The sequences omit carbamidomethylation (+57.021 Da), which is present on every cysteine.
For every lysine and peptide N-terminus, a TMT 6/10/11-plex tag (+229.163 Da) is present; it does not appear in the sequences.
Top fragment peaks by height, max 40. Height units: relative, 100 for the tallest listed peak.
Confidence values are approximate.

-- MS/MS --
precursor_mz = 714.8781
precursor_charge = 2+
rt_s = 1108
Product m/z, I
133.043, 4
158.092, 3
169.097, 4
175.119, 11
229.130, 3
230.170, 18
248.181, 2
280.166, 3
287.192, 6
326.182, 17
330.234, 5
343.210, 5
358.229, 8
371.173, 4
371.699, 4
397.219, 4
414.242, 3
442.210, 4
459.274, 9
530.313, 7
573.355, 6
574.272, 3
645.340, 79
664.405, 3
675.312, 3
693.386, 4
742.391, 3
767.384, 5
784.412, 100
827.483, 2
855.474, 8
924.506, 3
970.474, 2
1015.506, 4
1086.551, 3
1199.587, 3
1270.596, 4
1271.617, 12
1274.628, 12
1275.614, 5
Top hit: GATADPLCAPAR
Confidence: 99%
Alternatives: none found
Modifications: only the fixed ones
Precursor error: +1.6 ppm
Share of listed intensity explained: 83%
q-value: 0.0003
Protein's organism: Homo sapiens
Peak annotations:
175.12  y1
343.21  y3
414.24  y4
574.27  y5
784.41  y7
970.47  y9
287.19  b1
358.23  b2
459.27  b3
530.31  b4
645.34  b5
742.39  b6
855.47  b7
1015.51  b8
1086.55  b9
158.09  y1-NH3
229.13  y2-NH3
326.18  y3-NH3
397.22  y4-NH3
767.38  y7-NH3
330.23  a2
827.48  a7
169.10  internal AP
371.17  internal PLC
442.21  internal PLCA
133.04  imm(C(cam))
230.17  whole tag

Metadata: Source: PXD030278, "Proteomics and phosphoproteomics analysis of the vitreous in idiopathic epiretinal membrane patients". Sample from Homo sapiens. The sample: material: vitreous humor. Protease used: trypsin. Instrument: Orbitrap Exploris 480 (fragmentation by HCD).